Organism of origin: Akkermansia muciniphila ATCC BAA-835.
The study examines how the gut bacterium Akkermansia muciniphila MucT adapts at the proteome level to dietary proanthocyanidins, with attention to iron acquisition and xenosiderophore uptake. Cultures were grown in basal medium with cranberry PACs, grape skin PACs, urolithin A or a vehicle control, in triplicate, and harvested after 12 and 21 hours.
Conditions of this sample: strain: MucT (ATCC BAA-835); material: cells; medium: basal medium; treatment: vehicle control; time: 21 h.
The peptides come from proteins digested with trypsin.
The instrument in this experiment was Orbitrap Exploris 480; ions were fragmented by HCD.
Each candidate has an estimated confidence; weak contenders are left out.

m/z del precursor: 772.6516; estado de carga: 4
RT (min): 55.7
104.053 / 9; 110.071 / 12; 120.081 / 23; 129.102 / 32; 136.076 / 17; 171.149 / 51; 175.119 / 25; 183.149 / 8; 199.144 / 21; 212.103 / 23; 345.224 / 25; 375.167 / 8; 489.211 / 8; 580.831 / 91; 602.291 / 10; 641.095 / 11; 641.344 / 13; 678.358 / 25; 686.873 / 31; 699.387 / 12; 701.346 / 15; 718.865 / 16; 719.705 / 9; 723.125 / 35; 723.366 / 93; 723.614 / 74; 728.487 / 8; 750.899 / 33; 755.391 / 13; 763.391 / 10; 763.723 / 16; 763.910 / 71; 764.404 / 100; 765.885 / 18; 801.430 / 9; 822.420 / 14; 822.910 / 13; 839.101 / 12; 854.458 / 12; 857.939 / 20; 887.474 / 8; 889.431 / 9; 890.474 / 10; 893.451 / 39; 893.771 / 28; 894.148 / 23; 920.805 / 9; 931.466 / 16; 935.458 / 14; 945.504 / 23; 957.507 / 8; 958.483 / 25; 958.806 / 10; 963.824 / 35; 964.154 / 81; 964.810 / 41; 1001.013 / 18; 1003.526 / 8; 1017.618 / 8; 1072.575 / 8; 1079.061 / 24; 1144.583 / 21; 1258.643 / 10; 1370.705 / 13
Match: VVPNYNLMGVSKAALEACTRYLAYDLGR (good)
Elemental formula: C137H219N37O40S2
Calculated mass: 3086.5681 Da
Share of listed intensity explained: 36%
Bonds covered: 13 of 27
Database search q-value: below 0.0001
Protein match: Enoyl-[acyl-carrier-protein] reductase [NADH] (Amuc_1642, B2UM18)
Stretches of unproven order: P3-Y5, N6-L7, G9-V10, A17-D25, L26-G27
Annotation:
104.053 / 9 "imm M"; 110.071 / 12 "?"; 120.081 / 23 "?"; 129.102 / 32 "?"; 136.076 / 17 "imm Y"; 171.149 / 51 "a2"; 175.119 / 25 "y1"; 183.149 / 8 "?"; 199.144 / 21 "b2"; 212.103 / 23 "?"; 345.224 / 25 "y3"; 375.167 / 8 "internal-PNY"; 489.211 / 8 "internal-PNYN"; 580.831 / 91 "?"; 602.291 / 10 "internal-PNYNL"; 641.095 / 11 "?"; 641.344 / 13 "?"; 678.358 / 25 "b13-H2O++"; 686.873 / 31 "?"; 699.387 / 12 "?"; 701.346 / 15 "y12++"; 718.865 / 16 "?"; 719.705 / 9 "y20+++"; 723.125 / 35 "?"; 723.366 / 93 "?"; 723.614 / 74 "?"; 728.487 / 8 "?"; 750.899 / 33 "?"; 755.391 / 13 "?"; 763.391 / 10 "y21+++"; 763.723 / 16 "y21+++ M+1"; 763.910 / 71 "?"; 764.404 / 100 "?"; 765.885 / 18 "y13++"; 801.430 / 9 "?"; 822.420 / 14 "y14++"; 822.910 / 13 "?"; 839.101 / 12 "y23+++"; 854.458 / 12 "?"; 857.939 / 20 "y15++"; 887.474 / 8 "?"; 889.431 / 9 "?"; 890.474 / 10 "?"; 893.451 / 39 "y16++"; 893.771 / 28 "?"; 894.148 / 23 "?"; 920.805 / 9 "?"; 931.466 / 16 "b8"; 935.458 / 14 "?"; 945.504 / 23 "?"; 957.507 / 8 "y17++"; 958.483 / 25 "?"; 958.806 / 10 "?"; 963.824 / 35 "y26+++"; 964.154 / 81 "y26+++ M+1"; 964.810 / 41 "?"; 1001.013 / 18 "y18++"; 1003.526 / 8 "?"; 1017.618 / 8 "?"; 1072.575 / 8 "?"; 1079.061 / 24 "y20++"; 1144.583 / 21 "y21++"; 1258.643 / 10 "?"; 1370.705 / 13 "?"